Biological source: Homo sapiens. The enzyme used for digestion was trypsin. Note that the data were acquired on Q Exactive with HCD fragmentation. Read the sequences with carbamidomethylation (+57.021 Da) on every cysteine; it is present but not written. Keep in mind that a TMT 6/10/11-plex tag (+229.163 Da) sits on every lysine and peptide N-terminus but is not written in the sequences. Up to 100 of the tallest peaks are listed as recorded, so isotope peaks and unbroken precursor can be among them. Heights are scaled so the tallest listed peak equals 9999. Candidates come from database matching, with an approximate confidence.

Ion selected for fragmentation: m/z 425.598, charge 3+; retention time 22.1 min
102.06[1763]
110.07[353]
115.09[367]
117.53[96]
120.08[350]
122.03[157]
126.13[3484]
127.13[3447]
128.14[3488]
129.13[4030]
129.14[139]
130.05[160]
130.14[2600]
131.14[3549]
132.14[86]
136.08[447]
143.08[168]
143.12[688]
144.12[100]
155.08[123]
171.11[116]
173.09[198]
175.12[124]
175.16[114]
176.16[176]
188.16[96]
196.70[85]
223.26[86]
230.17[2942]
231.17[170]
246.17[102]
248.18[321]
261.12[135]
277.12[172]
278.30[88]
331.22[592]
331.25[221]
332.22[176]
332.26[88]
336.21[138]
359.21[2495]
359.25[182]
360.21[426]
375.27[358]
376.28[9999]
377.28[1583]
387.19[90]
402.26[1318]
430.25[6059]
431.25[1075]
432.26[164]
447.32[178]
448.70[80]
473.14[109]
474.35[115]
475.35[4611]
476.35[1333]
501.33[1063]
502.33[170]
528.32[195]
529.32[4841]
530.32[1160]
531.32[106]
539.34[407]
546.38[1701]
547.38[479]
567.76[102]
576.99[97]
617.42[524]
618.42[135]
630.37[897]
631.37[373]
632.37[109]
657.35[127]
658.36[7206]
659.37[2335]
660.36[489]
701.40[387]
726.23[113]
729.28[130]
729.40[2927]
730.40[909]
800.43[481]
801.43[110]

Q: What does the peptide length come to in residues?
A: The peptide has 8 residues.

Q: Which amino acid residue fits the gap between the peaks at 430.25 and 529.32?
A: They sit 99.07 apart, and that matches valine (V) (residue mass 99.07).

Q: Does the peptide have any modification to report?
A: Negative.

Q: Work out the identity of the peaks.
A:
- 102.06: imm E
- 115.09: int. AA-CO
- 126.13: tag reporter
- 127.13: tag reporter
- 128.14: tag reporter
- 129.13: tag reporter
- 129.14: tag reporter
- 130.14: tag reporter
- 131.14: tag reporter
- 132.14: tag reporter iso1
- 143.08: int. AA
- 143.12: int. AV-CO
- 144.12: int. AV-CO iso1
- 171.11: int. AV
- 230.17: cleaved tag
- 231.17: cleaved tag iso1
- 331.22: a1
- 332.22: a1 iso1
- 359.21: b1
- 359.25: y1-NH3
- 360.21: b1 iso1
- 376.28: y1
- 377.28: y1 iso1
- 402.26: a2
- 430.25: b2
- 431.25: b2 iso1
- 432.26: b2 iso2
- 475.35: y2
- 476.35: y2 iso1
- 501.33: a3
- 502.33: a3 iso1
- 529.32: b3
- 530.32: b3 iso1
- 531.32: b3 iso2
- 546.38: y3
- 547.38: y3 iso1
- 617.42: y4
- 618.42: y4 iso1
- 630.37: a4
- 631.37: a4 iso1
- 632.37: a4 iso2
- 658.36: b4
- 659.37: b4 iso1
- 660.36: b4 iso2
- 729.40: b5
- 730.40: b5 iso1

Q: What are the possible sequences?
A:
* EAVEAAVK, secure, 99%

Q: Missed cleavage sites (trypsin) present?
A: Missed sites: 0.